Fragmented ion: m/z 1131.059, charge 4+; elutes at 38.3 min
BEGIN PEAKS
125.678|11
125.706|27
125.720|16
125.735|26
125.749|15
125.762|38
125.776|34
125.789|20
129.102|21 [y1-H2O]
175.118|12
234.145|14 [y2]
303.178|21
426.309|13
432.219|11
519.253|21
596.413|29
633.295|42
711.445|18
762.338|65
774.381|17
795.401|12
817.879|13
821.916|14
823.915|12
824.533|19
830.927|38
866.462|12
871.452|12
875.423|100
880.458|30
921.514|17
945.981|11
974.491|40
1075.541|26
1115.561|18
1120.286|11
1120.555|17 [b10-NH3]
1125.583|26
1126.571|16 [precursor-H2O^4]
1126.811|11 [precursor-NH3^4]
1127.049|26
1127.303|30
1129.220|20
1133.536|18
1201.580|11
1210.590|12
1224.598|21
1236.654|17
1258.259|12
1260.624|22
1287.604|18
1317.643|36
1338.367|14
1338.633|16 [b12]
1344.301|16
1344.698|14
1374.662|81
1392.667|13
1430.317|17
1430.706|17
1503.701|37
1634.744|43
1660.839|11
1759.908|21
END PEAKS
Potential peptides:
  LAINRYYAGDNSERQEETTFVDVTLWNRQAEVAGNYLSK	about even

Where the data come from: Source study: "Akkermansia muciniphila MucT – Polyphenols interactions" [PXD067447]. The sample was sourced from Akkermansia muciniphila ATCC BAA-835. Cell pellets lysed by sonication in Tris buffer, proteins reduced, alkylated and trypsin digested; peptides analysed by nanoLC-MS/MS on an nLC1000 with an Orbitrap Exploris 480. The sample: strain: MucT (ATCC BAA-835); material: cells; medium: basal medium; treatment: vehicle control; time: 12 h. The protease used was trypsin. The fragmentation method was HCD, and the measurements were made on Orbitrap Exploris 480.